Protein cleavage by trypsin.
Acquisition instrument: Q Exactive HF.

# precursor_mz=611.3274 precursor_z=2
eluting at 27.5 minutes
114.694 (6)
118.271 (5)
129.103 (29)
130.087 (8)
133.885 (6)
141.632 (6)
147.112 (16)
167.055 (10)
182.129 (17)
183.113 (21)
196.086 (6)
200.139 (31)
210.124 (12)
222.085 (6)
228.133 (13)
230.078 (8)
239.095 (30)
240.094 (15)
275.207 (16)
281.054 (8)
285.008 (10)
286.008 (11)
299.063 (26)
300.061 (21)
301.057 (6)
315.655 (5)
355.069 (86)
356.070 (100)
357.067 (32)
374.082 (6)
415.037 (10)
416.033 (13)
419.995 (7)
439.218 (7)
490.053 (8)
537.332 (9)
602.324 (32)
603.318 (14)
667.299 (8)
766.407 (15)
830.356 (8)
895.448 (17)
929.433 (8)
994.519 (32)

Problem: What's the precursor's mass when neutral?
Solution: In daltons, 1220.640, from (m/z − 1.00728) × 2.

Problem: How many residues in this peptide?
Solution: It has 10 residues.

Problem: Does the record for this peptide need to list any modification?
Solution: No reportable modification.

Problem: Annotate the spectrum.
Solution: 147.112 [y1], 275.207 [y2], 537.332 [y4], 766.407 [y6], 895.448 [y7], 994.519 [y8], 228.133 [b2], 129.103 [y1-H2O], 130.087 [y1-NH3], 210.124 [b2-H2O], 439.218 [b4-NH3], 667.299 [b6-H2O], 830.356 [b7-H2O], 929.433 [b8-H2O], 200.139 [a2], 602.324 [precursor-H2O^2]

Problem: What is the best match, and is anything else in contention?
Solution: {"QVVENDYVKK": 0.99}

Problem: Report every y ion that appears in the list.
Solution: y1, y2, y4, y6, y7 and y8.

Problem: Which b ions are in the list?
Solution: b2.